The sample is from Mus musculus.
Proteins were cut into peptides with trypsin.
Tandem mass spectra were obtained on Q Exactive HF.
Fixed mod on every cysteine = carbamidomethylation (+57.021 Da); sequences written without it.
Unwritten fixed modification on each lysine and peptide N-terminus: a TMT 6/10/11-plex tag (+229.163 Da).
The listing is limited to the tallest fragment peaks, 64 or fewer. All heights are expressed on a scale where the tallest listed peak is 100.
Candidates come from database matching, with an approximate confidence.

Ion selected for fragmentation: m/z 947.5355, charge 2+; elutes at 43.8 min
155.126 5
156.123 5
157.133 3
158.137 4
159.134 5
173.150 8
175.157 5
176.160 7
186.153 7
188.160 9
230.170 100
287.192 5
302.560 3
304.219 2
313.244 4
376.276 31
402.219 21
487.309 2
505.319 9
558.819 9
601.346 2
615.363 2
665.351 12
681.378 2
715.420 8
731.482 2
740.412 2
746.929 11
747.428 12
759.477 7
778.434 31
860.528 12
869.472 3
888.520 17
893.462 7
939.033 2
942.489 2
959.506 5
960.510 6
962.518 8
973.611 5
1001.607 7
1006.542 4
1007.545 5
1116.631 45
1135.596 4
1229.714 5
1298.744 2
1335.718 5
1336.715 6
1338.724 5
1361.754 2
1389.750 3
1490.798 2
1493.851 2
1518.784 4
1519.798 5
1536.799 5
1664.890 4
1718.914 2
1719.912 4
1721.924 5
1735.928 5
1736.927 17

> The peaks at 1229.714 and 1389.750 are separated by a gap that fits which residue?
The spacing of 160.036 matches cysteine (C) with carbamidomethylation, whose residue mass is 160.031.

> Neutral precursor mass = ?
With 1.00728 as the proton mass, (m/z − 1.00728) × 2 = 1893.056 Da.

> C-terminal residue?
Lysine, symbol K.

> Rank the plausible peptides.
* GDKELDLCEK	almost certain, 99%

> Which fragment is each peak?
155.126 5 ?
156.123 5 ?
157.133 3 ?
158.137 4 ?
159.134 5 ?
173.150 8 ?
175.157 5 ?
176.160 7 ?
186.153 7 ?
188.160 9 ?
230.170 100 tag ion
287.192 5 b1
302.560 3 ?
304.219 2 ?
313.244 4 ?
376.276 31 y1
402.219 21 b2
487.309 2 y2-H2O
505.319 9 y2
558.819 9 b6^2+
601.346 2 ?
615.363 2 b7^2+
665.351 12 y3
681.378 2 ?
715.420 8 int DKEL
731.482 2 a3
740.412 2 ?
746.929 11 y8^2+
747.428 12 y8^2+ isotope
759.477 7 b3
778.434 31 y4
860.528 12 a4
869.472 3 ?
888.520 17 b4
893.462 7 y5
939.033 2 ?
942.489 2 ?
959.506 5 ?
960.510 6 ?
962.518 8 ?
973.611 5 a5
1001.607 7 b5
1006.542 4 y6
1007.545 5 y6 isotope
1116.631 45 b6
1135.596 4 y7
1229.714 5 b7
1298.744 2 ?
1335.718 5 ?
1336.715 6 ?
1338.724 5 ?
1361.754 2 a8
1389.750 3 b8
1490.798 2 a9
1493.851 2 ?
1518.784 4 b9
1519.798 5 b9 isotope
1536.799 5 ?
1664.890 4 ?
1718.914 2 ?
1719.912 4 ?
1721.924 5 ?
1735.928 5 ?
1736.927 17 ?

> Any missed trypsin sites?
The sequence shows 1: after K3.

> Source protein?
Titin (Ttn, A2ASS6), residues 30873 to 30882.